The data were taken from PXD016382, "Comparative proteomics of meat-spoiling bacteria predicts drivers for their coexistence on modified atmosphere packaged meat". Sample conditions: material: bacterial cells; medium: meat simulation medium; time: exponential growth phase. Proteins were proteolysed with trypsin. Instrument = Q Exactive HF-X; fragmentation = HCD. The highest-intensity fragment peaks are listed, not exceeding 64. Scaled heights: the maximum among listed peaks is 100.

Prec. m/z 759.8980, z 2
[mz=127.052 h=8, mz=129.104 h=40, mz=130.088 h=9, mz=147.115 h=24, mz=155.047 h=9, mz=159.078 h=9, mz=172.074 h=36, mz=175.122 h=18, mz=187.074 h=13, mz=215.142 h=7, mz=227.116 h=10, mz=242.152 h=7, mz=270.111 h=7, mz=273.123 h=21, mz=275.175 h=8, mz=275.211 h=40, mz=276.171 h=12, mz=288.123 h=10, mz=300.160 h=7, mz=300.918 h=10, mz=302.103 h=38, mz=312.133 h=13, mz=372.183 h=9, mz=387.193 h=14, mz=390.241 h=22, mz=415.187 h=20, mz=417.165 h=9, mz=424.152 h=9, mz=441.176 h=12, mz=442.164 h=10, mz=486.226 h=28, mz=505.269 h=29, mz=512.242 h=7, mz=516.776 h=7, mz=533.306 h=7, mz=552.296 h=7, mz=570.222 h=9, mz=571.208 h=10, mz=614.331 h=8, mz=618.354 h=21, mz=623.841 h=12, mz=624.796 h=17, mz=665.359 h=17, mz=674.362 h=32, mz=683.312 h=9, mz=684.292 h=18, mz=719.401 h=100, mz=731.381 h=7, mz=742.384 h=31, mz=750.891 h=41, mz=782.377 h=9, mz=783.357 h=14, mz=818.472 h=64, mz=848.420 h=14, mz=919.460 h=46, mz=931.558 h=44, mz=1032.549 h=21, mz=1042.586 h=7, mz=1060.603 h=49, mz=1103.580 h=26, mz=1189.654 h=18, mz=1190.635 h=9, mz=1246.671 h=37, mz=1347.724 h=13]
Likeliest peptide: GNTGEELVTLDDKK (prob. 99%)
Molecular formula: C63H107N17O26
Calculated monoisotopic mass: 1517.7573 Da
Share of listed intensity explained: 68%
Backbone bonds with an ion: 13 of 13
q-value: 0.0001
Protein's organism: Carnobacterium maltaromaticum
Observed mass: 1517.781 Da
Fragment matches:
[mz=127.052 h=8 label=unassigned, mz=129.104 h=40 label=y1-H2O, mz=130.088 h=9 label=y1-NH3, mz=147.115 h=24 label=y1, mz=155.047 h=9 label=b2-NH3, mz=159.078 h=9 label=int TG, mz=172.074 h=36 label=b2, mz=175.122 h=18 label=unassigned, mz=187.074 h=13 label=unassigned, mz=215.142 h=7 label=int TL, mz=227.116 h=10 label=unassigned, mz=242.152 h=7 label=unassigned, mz=270.111 h=7 label=int TGE-H2O, mz=273.123 h=21 label=b3, mz=275.175 h=8 label=unassigned, mz=275.211 h=40 label=y2, mz=276.171 h=12 label=unassigned, mz=288.123 h=10 label=int TGE, mz=300.160 h=7 label=unassigned, mz=300.918 h=10 label=unassigned, mz=302.103 h=38 label=unassigned, mz=312.133 h=13 label=b4-H2O, mz=372.183 h=9 label=int EEL, mz=387.193 h=14 label=unassigned, mz=390.241 h=22 label=y3, mz=415.187 h=20 label=unassigned, mz=417.165 h=9 label=int TGEE, mz=424.152 h=9 label=unassigned, mz=441.176 h=12 label=b5-H2O, mz=442.164 h=10 label=b5-NH3, mz=486.226 h=28 label=unassigned, mz=505.269 h=29 label=y4, mz=512.242 h=7 label=unassigned, mz=516.776 h=7 label=unassigned, mz=533.306 h=7 label=unassigned, mz=552.296 h=7 label=unassigned, mz=570.222 h=9 label=b6-H2O, mz=571.208 h=10 label=b6-NH3, mz=614.331 h=8 label=unassigned, mz=618.354 h=21 label=y5, mz=623.841 h=12 label=y11(2+), mz=624.796 h=17 label=unassigned, mz=665.359 h=17 label=y12-H2O(2+), mz=674.362 h=32 label=y12(2+), mz=683.312 h=9 label=b7-H2O, mz=684.292 h=18 label=b7-NH3, mz=719.401 h=100 label=y6, mz=731.381 h=7 label=y13(2+), mz=742.384 h=31 label=unassigned, mz=750.891 h=41 label=precursor-H2O(2+), mz=782.377 h=9 label=b8-H2O, mz=783.357 h=14 label=b8-NH3, mz=818.472 h=64 label=y7, mz=848.420 h=14 label=unassigned, mz=919.460 h=46 label=unassigned, mz=931.558 h=44 label=y8, mz=1032.549 h=21 label=unassigned, mz=1042.586 h=7 label=y9-H2O, mz=1060.603 h=49 label=y9, mz=1103.580 h=26 label=unassigned, mz=1189.654 h=18 label=y10, mz=1190.635 h=9 label=unassigned, mz=1246.671 h=37 label=y11, mz=1347.724 h=13 label=y12]
Probable second peptide in the scan: DADIAIAEADKETR (2+, m/z 759.38): y1 175.12, b2 187.07, y2 276.17, b3 302.10, b4 415.19, b5 486.23, y7 848.42, y8 919.46, y9 1032.55, y10 1103.58